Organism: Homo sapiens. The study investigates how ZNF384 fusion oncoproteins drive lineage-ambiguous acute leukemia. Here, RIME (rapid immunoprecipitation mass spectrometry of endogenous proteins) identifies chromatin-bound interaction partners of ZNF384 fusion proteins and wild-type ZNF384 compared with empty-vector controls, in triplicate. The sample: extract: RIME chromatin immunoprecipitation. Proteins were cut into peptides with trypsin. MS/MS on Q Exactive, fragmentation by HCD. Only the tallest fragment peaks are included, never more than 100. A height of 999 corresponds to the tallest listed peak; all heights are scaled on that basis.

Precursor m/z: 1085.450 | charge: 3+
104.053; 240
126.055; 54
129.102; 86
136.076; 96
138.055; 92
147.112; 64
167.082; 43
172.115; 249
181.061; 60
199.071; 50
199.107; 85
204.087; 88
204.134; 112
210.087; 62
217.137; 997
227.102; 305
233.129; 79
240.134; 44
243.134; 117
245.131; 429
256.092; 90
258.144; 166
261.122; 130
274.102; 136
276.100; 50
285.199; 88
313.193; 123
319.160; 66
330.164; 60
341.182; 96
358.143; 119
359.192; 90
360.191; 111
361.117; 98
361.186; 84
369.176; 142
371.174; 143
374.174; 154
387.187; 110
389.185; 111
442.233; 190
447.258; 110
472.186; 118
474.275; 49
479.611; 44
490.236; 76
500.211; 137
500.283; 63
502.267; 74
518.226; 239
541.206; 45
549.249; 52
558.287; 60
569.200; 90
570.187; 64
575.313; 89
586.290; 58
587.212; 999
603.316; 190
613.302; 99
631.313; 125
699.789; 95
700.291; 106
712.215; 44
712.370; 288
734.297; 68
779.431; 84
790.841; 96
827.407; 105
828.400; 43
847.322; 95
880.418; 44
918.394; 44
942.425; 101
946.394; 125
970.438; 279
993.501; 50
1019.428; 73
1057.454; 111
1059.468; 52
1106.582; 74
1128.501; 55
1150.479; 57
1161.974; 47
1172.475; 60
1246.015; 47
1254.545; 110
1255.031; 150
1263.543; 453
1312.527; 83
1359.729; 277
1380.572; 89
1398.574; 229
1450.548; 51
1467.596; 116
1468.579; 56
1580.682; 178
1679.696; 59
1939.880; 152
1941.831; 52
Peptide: MLESGLPEMNDPYVLS[+79.9663]PEDDDDHQKDGK
P(correct): 0.99
PTMs: phosphorylation on S16; Calculated mass: 3253.3469 Da; Intensity explained: 70%; Source protein: Zinc finger protein 384 (ZNF384, Q8TF68); Organism: Homo sapiens
Annotation: y1 = 147.112, y2 = 204.134, y3 = 319.160, y4 = 447.258, y5 = 575.313, y6 = 712.370, y7 = 827.407, y8 = 942.425, y9 = 1057.454, y10 = 1172.475, y12 = 1398.574, y12^2+ = 699.789, y17^2+ = 1019.428, y22^2+ = 1312.527, b2 = 245.131, b3 = 374.174, b5 = 518.226, b6 = 631.313, b25^2+ = 1468.579, y1-H2O = 129.102, y5-NH3 = 558.287, y12-H2O = 1380.572, y13-H3PO4 = 1467.596, y13-H3PO4^2+ = 734.297, y14-H3PO4 = 1580.682, y14-H3PO4^2+ = 790.841, y17-H3PO4 = 1939.880, y20-H3PO4^2+ = 1150.479, y22-H3PO4^2+ = 1263.543, b5-H2O = 500.211, b6-H2O = 613.302, b9-H2O = 970.438, a2 = 217.137, a5 = 490.236, a6 = 603.316, internal PE-CO = 199.107, internal PE = 227.102, internal PY-CO = 233.129, internal SGL-H2O = 240.134, internal LE = 243.134, internal ESG-H2O = 256.092, internal SGL = 258.144, internal PY = 261.122, internal ESG = 274.102, internal LES = 330.164, internal PEM = 358.143, internal PYV = 360.191, internal MND = 361.117, internal LESG = 387.187, internal PEMN = 472.186, internal PEMND = 587.212, imm(M) = 104.053, imm(Y) = 136.076, y12^2+ 13C = 700.291